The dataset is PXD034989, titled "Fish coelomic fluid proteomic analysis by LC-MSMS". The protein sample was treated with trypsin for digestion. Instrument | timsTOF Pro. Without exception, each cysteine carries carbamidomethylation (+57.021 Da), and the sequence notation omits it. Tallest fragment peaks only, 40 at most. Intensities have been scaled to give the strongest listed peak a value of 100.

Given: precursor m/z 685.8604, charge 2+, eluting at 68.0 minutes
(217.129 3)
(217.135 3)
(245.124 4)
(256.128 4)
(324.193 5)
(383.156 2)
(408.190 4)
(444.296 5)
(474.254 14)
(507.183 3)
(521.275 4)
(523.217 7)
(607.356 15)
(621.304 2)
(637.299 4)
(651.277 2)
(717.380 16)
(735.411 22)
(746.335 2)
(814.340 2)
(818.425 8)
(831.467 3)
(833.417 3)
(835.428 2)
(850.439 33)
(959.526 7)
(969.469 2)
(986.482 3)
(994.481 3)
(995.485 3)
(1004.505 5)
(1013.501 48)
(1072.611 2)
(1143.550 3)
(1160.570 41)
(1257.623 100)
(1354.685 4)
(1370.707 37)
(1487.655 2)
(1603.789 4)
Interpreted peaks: y(4) at 444.296 | y(5) +Y at 607.356 | y(6) +Q at 735.411 | y(7) +D at 850.439 | y(8) +Y at 1013.501 | y(9) +F at 1160.570 | y(10) +P at 1257.623 | b(4) at 521.275 | y(7)-NH3 at 833.417 | y(8)-H2O at 995.485 | y(9)-NH3 at 1143.550 | precursor at 1370.707 | internal-PFY at 408.190 | internal-PFYD at 523.217 | internal-PFYDQ at 651.277 | internal-PFYDQY at 814.340
Possible sequences:
1. IPFYDQYGVIR, very high, 99%
Modified residues: none
Theoretical neutral mass: 1369.7030 Da
Precursor mass error: +2.3 ppm
Bond coverage: 7 of 10
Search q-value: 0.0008
Residues the ladder does not order: G8-R11